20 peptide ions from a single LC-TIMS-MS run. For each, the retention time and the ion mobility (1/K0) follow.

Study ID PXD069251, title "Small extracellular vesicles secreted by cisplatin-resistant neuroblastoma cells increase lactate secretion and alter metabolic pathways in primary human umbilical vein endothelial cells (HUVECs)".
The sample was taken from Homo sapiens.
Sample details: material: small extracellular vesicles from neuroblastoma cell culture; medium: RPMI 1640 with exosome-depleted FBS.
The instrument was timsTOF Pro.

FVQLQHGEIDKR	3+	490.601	14.4	0.782
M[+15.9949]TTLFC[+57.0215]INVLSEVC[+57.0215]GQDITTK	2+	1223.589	52.0	1.298
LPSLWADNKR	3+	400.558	24.5	0.713
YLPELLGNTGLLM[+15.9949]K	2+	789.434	45.4	1.054
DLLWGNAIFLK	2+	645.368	53.7	0.973
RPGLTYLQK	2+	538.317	15.6	0.852
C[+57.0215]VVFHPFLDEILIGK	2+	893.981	50.1	1.136
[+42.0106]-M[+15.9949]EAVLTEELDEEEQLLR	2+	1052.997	57.5	1.241
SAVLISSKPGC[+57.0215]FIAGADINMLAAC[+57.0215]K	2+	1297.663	44.3	1.337
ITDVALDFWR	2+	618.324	45.6	0.908
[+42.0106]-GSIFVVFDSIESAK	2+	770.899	56.9	1.057
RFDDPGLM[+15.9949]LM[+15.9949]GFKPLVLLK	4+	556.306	46.5	0.833
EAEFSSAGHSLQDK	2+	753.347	14.4	1.030
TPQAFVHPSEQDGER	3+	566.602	14.9	0.806
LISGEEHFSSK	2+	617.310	13.5	0.925
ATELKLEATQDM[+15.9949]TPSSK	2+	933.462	17.7	1.128
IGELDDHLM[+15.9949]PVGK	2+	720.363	23.5	1.015
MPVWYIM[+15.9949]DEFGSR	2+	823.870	44.2	1.045
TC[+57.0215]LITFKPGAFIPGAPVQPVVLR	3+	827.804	49.8	0.960
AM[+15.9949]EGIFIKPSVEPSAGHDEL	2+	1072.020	33.2	1.188